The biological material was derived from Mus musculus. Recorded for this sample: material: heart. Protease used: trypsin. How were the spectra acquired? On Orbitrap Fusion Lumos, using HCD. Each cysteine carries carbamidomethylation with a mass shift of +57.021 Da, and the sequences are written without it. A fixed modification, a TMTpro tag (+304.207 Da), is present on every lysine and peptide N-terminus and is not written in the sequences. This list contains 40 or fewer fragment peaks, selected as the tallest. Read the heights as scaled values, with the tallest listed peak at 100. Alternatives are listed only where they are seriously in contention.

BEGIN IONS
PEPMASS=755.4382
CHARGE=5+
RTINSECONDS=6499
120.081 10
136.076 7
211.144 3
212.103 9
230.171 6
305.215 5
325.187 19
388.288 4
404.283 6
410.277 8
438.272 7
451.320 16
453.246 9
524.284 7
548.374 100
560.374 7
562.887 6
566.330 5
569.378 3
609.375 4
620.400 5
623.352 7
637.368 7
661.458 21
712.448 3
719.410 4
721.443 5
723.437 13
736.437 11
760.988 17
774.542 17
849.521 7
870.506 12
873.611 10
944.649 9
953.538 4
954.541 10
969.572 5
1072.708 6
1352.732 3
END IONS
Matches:
#1 VVGYFVSGCDPTIMGIGPVPAINGALKK | 90%
PTMs: only the fixed ones
Formula: C154[13C]21H285N35[15N]6O45S2
Mass error: +8.1 ppm
Matched intensity: 21%
Backbone bonds with an ion: 7 of 27
Species: Mus musculus
Neutral mass: 3772.155 Da
Annotated peaks: 451.320 -> y1 | 723.437 -> b4 | 870.506 -> b5 | 120.081 -> imm. F | 136.076 -> imm. Y | 560.374 -> b3 | 562.887 -> y5(2+) | 404.283 -> b1 | 969.572 -> b6 | 305.215 -> intact tag